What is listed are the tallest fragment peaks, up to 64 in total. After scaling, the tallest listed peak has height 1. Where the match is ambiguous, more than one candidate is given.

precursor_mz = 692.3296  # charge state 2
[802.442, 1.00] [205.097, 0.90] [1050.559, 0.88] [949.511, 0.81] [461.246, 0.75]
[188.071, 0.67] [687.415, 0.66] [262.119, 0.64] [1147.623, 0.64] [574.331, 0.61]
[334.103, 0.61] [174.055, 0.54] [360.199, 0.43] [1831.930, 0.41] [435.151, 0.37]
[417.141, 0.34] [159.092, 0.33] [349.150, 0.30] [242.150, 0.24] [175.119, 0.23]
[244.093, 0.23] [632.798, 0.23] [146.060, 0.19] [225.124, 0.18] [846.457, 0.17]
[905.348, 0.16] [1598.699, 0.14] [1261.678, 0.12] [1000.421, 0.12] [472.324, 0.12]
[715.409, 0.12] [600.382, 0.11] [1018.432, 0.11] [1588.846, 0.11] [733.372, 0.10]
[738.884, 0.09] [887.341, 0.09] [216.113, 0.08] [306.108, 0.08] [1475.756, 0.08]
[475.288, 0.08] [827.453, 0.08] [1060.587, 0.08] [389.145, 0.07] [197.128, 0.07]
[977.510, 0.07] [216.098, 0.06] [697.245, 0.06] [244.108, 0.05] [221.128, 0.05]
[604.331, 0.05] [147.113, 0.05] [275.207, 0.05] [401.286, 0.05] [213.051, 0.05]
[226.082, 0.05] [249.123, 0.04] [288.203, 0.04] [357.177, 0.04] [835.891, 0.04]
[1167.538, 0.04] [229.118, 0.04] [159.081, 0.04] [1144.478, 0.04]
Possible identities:
- DW(diox)TFDLLTGQR 90%
Mods: dioxidation on W2
Molecular formula: C61H90N16O21
Calculated mass: 1382.6466 Da
Precursor error: -1.4 ppm
Share of listed intensity explained: 48%
Bond coverage: 8 of 10
Neutral mass: 1382.645 Da
Fragment ions: {"159.092": "imm. W", "175.119": "y1", "221.128": "TF-CO internal", "229.118": "DL internal", "249.123": "TF internal", "306.108": "a2", "334.103": "b2", "360.199": "y3", "417.141": "b3-H2O", "435.151": "b3", "461.246": "y4", "574.331": "y5", "687.415": "y6", "697.245": "b5", "802.442": "y7", "949.511": "y8", "1050.559": "y9"}

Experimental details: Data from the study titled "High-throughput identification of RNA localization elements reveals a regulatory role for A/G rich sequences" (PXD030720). In terms of species, the sample is from Mus musculus. Sample details: material: RNA pull-down eluate from differentiated neuronal cell lysate; extract: desthiobiotinylated RNA affinity purification. The enzyme used for digestion was trypsin. Recorded on Q Exactive HF. Peaks come from MaxQuant's processed lists, in which most multiply charged fragments are given as 1+.